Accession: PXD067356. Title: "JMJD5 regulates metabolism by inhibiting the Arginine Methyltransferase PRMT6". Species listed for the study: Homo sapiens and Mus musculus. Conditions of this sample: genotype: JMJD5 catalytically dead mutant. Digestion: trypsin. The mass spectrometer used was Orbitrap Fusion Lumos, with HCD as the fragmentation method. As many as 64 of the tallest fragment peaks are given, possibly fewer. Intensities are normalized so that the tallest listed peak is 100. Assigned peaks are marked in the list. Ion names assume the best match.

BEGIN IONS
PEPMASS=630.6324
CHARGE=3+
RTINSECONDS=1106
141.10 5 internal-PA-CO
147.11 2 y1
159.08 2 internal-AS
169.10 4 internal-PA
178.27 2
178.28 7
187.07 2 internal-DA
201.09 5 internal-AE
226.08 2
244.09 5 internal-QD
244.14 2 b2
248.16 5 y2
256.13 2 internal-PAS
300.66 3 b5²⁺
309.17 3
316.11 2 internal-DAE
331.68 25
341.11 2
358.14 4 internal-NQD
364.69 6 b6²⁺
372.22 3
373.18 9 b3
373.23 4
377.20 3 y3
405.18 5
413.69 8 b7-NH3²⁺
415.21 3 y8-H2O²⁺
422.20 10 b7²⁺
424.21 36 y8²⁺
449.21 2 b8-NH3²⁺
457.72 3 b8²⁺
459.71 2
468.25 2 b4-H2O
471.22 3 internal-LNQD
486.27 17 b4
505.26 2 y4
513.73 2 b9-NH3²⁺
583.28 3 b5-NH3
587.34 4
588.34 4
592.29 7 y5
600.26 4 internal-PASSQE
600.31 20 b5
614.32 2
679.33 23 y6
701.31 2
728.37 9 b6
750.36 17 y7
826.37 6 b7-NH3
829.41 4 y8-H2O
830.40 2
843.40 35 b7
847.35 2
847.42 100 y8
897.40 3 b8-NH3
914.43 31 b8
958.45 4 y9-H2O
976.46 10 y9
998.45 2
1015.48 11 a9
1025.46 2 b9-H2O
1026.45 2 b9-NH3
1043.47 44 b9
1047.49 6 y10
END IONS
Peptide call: RSELNQDAEPASSQETK [99%]
Molecular formula: C75H124N24O33; Error: -0.5 ppm; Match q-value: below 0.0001; Organism: Homo sapiens